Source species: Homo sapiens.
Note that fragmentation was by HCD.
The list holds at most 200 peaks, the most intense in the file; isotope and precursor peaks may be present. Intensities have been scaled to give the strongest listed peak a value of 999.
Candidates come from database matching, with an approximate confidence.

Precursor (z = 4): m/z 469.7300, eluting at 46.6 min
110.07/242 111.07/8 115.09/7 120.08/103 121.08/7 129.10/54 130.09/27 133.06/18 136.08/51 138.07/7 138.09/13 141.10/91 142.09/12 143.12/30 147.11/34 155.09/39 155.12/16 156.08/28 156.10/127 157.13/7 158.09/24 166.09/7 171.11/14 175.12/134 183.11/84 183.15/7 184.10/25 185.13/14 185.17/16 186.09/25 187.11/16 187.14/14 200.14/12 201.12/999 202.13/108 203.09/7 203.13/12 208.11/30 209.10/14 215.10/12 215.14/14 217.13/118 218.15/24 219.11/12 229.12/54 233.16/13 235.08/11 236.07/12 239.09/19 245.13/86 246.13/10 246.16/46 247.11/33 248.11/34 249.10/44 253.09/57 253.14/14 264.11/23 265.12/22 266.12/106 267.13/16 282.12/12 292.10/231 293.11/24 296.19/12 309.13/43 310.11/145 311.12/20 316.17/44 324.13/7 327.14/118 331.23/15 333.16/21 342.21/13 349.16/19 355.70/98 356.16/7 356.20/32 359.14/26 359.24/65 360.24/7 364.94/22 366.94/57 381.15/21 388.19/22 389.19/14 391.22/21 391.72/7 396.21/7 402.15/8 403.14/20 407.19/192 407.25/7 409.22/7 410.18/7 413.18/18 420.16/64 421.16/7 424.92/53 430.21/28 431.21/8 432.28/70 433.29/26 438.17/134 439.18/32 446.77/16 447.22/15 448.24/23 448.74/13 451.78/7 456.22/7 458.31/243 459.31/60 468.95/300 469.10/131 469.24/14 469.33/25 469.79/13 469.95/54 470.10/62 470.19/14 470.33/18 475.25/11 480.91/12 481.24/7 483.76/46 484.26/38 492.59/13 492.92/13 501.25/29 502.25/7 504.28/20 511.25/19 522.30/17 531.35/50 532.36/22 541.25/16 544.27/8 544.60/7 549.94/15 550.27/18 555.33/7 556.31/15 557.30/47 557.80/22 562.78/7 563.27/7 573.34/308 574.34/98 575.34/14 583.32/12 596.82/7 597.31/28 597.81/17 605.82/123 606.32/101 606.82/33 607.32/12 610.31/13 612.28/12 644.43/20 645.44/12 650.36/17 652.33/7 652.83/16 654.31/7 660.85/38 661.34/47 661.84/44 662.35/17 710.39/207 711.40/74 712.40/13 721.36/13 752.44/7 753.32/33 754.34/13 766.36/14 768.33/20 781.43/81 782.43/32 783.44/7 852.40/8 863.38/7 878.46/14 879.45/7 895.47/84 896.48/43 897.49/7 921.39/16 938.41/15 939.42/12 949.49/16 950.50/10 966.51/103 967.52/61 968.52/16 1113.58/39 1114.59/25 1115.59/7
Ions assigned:
ion	m/z
y1 +R	175.12
y2 +A	246.16
y3 +L	359.24
y4 +V	458.31
y5 +D	573.34
y6 +H	710.39
y6++	355.70
y7 +A	781.43
y7++	391.22
y8 +N	895.47
y8++	448.24
y9 +A	966.51
y9++	483.76
y10 +F	1113.58
y10++	557.30
y11++ +P	605.82
y13+++ +HQ	492.59
y15+++ +GD	549.94
b2 +DI	229.12
y1-NH3	158.09
y3-NH3	342.21
y5-H2O	555.33
y5-NH3	556.31
y8-NH3	878.46
y9-NH3	949.49
y9-NH3++	475.25
y11-H2O++	596.82
y11-NH3++	597.31
y12-H2O++	660.85
a2	201.12
internal-IG-CO	143.12
internal-LA-CO	157.13
internal-IG	171.11
internal-LA	185.13
internal-AN	186.09
internal-DV-CO	187.11
internal-AH	209.10
internal-DV	215.10
internal-PF-CO	217.13
internal-FA	219.11
internal-PF	245.13
internal-DH	253.09
internal-HQ	266.12
internal-GDH	310.11
internal-PFA	316.17
internal-AHD	324.13
internal-FAN	333.16
internal-DHQ	381.15
internal-PFAN	430.21
internal-GDHQ	438.17
internal-PFANA	501.25
imm H	110.07
imm F	120.08
imm H iso1	111.07
imm F iso1	121.08
a2 iso1	202.13
a2 iso2	203.13
internal-PF iso1	246.13
internal-HQ iso1	267.13
internal-GDH iso1	311.12
y6++ iso1	356.20
y3 iso1	360.24
y7++ iso1	391.72
internal-PFAN iso1	431.21
internal-GDHQ iso1	439.18
y8++ iso1	448.74
y4 iso1	459.31
y9++ iso1	484.26
y13+++ iso1	492.92
internal-PFANA iso1	502.25
y15+++ iso1	550.27
y10++ iso1	557.80
y5 iso1	574.34
y5 iso2	575.34
y11-NH3++ iso1	597.81
y11++ iso1	606.32
y11++ iso2	606.82
y11++ iso3	607.32
y12-H2O++ iso1	661.34
y12-H2O++ iso2	661.84
y12-H2O++ iso3	662.35
y6 iso1	711.40
y6 iso2	712.40
y7 iso1	782.43
y7 iso2	783.44
y8 iso1	896.48
y8 iso2	897.49
y9-NH3 iso1	950.50
y9 iso1	967.52
y9 iso2	968.52
y10 iso1	1114.59
y10 iso2	1115.59
Best hit: DIGDHQPFANAHDVLAR
Certainty: 90%
Calculated monoisotopic mass: 1874.9024 Da | Error: -6.1 ppm | Share of listed intensity explained: 62% | Cleavages seen: 13 of 16 | Protein match: Transmembrane protein 9B (TMEM9B, Q9NQ34) | Protein positions: 145-161